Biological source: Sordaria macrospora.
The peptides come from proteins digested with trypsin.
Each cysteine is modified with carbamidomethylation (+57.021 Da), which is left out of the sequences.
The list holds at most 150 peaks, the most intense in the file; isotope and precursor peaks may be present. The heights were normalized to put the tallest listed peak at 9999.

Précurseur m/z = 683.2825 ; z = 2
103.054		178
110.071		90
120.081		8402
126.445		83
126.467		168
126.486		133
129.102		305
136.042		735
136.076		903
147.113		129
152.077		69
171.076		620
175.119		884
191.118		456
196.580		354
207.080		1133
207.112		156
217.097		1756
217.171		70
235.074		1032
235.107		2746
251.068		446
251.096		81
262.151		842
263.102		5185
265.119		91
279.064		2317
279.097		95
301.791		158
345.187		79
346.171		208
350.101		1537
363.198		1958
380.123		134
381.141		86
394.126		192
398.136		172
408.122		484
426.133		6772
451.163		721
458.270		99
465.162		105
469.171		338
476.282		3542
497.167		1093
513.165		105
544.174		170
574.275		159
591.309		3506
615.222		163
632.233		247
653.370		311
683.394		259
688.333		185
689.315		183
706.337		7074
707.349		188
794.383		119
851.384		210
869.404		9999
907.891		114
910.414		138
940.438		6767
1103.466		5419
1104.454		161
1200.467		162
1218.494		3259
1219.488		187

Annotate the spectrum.
y7 = 869.404 | immonium F = 120.081 | y6 = 706.337 | b3 = 426.133 | y8 = 940.438 | y9 = 1103.466 | b2 = 263.102 | y4 = 476.282 | y5 = 591.309 | y10 = 1218.494 | a2 = 235.107 | internal DM(+31.99) = 279.064 | y3 = 363.198 | internal DM(+31.99)A = 350.101 | internal M(+31.99)A-CO = 207.080 | b4 = 497.167 | internal M(+31.99)A = 235.074 | immonium Y = 136.076 | y1 = 175.119 | y2 = 262.151 | b3-H2O = 408.122 | internal DM(+31.99)-CO = 251.068 | a4 = 469.171 | y7-H2O = 851.384 | y3-NH3 = 346.171 | internal YDD = 394.126 | y10+i = 1219.488 | y6-NH3 = 689.315 | a3 = 398.136 | internal DM(+31.99)AY = 513.165 | internal AYDD = 465.162 | y4-H2O = 458.270 | internal YD = 279.097 | y3-H2O = 345.187

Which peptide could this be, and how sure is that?
FDM(+31.99)AYDDITSR (confidence 0.90)

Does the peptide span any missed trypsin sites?
Zero missed sites.

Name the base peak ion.
The signal at m/z 869.404 is annotated y7: the last 7 residues (YDDITSR), charge 1+.

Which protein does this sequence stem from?
Squalene synthase (SMACR_07413, A0A8S8ZKQ9), residues 443 to 453.

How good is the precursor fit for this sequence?
Using the theoretical m/z of 683.2850, one obtains an error of -3.7 ppm.